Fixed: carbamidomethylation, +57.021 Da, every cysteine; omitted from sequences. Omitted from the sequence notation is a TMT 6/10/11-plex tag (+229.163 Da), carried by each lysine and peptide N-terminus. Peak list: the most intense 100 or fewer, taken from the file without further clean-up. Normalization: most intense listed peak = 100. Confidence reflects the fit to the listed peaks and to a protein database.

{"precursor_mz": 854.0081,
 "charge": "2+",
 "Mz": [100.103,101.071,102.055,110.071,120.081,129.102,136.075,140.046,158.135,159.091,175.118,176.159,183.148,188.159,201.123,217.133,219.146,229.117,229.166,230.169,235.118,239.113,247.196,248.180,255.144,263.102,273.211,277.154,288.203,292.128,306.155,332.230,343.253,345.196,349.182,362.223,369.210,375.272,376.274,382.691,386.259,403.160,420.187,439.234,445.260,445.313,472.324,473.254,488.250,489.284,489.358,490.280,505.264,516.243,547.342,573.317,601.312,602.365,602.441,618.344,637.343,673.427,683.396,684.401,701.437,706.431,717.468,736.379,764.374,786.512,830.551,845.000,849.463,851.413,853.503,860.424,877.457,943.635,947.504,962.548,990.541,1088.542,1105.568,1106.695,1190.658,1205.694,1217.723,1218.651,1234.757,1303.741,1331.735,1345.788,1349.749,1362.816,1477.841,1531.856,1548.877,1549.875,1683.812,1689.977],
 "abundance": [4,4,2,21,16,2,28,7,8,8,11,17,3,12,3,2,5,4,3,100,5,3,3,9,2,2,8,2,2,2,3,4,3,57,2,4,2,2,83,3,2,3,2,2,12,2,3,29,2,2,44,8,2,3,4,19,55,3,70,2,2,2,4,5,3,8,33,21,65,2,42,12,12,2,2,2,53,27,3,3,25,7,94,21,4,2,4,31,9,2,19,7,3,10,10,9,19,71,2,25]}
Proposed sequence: DQQYILDILK 0.99
Chemical formula: C73[13C]8H133N15[15N]2O22
Error: -0.2 ppm
Explained intensity: 73%
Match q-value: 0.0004
From protein: E1 ubiquitin-activating enzyme (NEMVEDRAFT_v1g129964, A7SSG6)
Species: Nematostella vectensis
Observed mass: 1706.002 Da
Peak annotations: 101.07 (imm Q), 136.08 (imm Y), 201.12 (internal LD-CO), 229.12 (internal LD), 230.17 (whole tag), 277.15 (internal YI), 292.13 (internal QY), 345.20 (b1), 376.27 (y1), 420.19 (internal QQY), 445.26 (a2), 472.32 (y6^2), 473.25 (b2), 489.36 (y2), 505.26 (internal YILD), 573.32 (a3), 601.31 (b3), 602.44 (y3), 717.47 (y4), 736.38 (a4), 764.37 (b4), 830.55 (y5), 845.00 (precursor-H2O^2), 849.46 (a5), 860.42 (b5-NH3), 877.46 (b5), 943.64 (y6), 962.55 (a6), 990.54 (b6), 1088.54 (b7-NH3), 1105.57 (b7), 1106.70 (y7), 1190.66 (a8), 1217.72 (y8-NH3), 1218.65 (b8), 1234.76 (y8), 1303.74 (a9), 1331.74 (b9), 1345.79 (y9-NH3), 1362.82 (y9)

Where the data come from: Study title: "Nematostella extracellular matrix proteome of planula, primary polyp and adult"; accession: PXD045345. Organism of origin: Nematostella vectensis. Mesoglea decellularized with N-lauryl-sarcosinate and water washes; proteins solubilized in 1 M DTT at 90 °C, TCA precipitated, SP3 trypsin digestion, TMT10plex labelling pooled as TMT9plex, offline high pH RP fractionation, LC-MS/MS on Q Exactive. Sample conditions: material: decellularized mesoglea (extracellular matrix). Protease used: trypsin. MS instrument: Q Exactive.